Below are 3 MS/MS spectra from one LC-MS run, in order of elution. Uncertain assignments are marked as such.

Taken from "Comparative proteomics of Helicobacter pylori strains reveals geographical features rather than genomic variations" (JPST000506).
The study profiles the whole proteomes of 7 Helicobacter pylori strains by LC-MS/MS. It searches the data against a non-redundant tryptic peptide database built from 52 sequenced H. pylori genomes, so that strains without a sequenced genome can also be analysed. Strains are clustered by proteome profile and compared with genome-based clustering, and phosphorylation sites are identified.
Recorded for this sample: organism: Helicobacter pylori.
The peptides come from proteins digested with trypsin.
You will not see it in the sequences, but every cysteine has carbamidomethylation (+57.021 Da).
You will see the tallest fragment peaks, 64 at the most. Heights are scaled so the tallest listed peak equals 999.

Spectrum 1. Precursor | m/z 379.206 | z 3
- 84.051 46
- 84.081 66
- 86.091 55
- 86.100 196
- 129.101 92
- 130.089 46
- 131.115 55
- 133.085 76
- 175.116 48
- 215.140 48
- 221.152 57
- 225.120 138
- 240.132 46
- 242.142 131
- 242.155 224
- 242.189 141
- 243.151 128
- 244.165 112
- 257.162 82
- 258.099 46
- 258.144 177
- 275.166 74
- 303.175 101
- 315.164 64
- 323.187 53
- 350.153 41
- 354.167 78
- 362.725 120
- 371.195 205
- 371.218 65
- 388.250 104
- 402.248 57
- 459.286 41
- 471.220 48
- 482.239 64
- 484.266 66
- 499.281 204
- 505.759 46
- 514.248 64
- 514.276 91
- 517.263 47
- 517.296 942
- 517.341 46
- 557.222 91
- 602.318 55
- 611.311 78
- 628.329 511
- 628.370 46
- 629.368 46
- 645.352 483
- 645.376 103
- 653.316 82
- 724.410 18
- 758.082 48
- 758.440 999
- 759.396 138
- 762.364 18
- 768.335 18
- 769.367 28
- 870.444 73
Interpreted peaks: none
Top hit: no confident match

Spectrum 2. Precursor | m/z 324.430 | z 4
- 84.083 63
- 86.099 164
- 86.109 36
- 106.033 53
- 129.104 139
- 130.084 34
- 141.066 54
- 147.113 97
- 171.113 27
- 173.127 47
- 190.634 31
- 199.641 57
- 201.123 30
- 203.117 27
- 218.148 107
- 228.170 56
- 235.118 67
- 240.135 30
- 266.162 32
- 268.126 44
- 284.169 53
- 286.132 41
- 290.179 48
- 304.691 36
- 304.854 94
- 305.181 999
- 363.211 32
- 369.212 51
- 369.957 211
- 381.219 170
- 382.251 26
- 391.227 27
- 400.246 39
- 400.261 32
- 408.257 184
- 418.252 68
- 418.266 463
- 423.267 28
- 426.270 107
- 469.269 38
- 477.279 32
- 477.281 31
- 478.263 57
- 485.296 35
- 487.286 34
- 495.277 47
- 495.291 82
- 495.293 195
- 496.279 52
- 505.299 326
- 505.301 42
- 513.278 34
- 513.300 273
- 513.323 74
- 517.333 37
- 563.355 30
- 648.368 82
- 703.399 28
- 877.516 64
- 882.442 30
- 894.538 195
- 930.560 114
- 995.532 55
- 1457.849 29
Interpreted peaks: none
Top hit: unassigned

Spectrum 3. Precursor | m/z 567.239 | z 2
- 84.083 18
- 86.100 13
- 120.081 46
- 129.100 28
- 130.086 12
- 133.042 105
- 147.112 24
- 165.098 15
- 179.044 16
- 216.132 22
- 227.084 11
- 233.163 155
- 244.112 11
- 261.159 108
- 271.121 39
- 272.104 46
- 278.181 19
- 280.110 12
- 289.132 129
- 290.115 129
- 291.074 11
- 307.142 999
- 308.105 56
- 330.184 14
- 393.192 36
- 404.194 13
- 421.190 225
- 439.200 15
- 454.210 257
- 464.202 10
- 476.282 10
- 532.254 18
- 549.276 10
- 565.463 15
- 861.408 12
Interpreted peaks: none
Top hit: no confident match